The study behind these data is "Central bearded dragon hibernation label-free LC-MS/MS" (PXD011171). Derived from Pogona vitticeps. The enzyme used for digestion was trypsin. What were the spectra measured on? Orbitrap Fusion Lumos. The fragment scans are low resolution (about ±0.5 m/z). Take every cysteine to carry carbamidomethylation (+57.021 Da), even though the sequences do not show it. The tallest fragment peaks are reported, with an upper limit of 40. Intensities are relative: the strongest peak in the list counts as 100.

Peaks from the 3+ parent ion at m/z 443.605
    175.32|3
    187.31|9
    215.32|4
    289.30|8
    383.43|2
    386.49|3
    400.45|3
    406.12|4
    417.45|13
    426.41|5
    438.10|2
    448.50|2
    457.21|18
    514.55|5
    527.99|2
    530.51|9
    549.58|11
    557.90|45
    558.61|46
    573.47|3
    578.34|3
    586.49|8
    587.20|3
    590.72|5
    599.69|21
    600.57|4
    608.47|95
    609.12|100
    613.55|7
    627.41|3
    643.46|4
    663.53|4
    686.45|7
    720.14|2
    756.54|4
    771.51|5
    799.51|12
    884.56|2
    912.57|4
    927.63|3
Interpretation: ITSDRLLIKGGR
Confidence: near certain, 99%
PTMs: none | Formula: C57H105N19O17 | Monoisotopic mass: 1327.7936 Da | Bond coverage: 10 of 11 | Stretches of unproven order: D4-R5
Explained peaks: 175.32 = y1 +R; 289.30 = y3 +GG; 417.45 = y4 +K; 530.51 = y5 +I; 643.46 = y6 +L; 756.54 = y7 +L; 514.55 = y9²⁺ +DR; 557.90 = y10²⁺ +S; 608.47 = y11²⁺ +T; 573.47 = b5; 686.45 = b6 +L; 799.51 = b7 +L; 549.58 = b10²⁺ +IKG; 599.69 = y11-H2O²⁺; 187.31 = a2; 457.21 = y8²⁺ or b8²⁺